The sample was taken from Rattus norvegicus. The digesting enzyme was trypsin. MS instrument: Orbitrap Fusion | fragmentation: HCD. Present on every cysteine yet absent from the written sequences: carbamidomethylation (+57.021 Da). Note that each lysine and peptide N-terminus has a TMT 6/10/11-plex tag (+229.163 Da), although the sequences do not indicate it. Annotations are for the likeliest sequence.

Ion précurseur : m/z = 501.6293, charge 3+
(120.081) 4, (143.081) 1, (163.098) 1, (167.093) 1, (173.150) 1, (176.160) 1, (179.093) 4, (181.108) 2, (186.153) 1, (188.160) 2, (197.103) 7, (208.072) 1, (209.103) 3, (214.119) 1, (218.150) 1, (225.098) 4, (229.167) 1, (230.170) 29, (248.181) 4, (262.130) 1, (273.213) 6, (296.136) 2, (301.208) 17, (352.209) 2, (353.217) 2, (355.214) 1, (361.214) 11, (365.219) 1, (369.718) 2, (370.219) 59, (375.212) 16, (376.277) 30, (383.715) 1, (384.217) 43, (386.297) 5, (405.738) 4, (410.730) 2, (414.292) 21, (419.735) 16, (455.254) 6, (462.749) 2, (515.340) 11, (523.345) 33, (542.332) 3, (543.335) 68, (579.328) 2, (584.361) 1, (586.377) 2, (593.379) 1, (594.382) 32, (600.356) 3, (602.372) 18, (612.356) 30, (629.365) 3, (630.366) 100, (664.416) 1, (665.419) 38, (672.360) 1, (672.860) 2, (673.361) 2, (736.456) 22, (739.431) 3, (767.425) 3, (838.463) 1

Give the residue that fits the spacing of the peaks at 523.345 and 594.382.
The two peaks differ by 71.037; this matches alanine (A), residue mass 71.037.

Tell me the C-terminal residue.
Lysine, K.

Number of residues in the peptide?
A total of 10 residues.

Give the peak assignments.
376.277 [y1 +K] | 523.345 [y2 +F] | 594.382 [y3 +A] | 665.419 [y4 +A] | 736.456 [y5 +A] | 301.208 [b1 +A] | 414.292 [b2 +L] | 543.335 [b3 +E] | 630.366 [b4 +S] | 767.425 [b5 +H] | 384.217 [b5^2] | 838.463 [b6 +A] | 419.735 [b6^2] | 455.254 [b7^2 +A] | 612.356 [b4-H2O] | 375.212 [b5-H2O^2] | 410.730 [b6-H2O^2] | 273.213 [a1] | 386.297 [a2] | 515.340 [a3] | 602.372 [a4] | 739.431 [a5] | 143.081 [int. AA] | 181.108 [int. HA-CO] | 197.103 [int. SH-CO] | 209.103 [int. HA] | 214.119 [int. AAA] | 225.098 [int. SH] | 296.136 [int. SHA] | 120.081 [imm(F)] | 230.170 [intact tag]

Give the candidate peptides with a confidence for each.
* ALESHAAAFK - 0.99

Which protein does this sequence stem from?
Mannosyl-oligosaccharide glucosidase (Mogs, O88941), residues 357 to 366.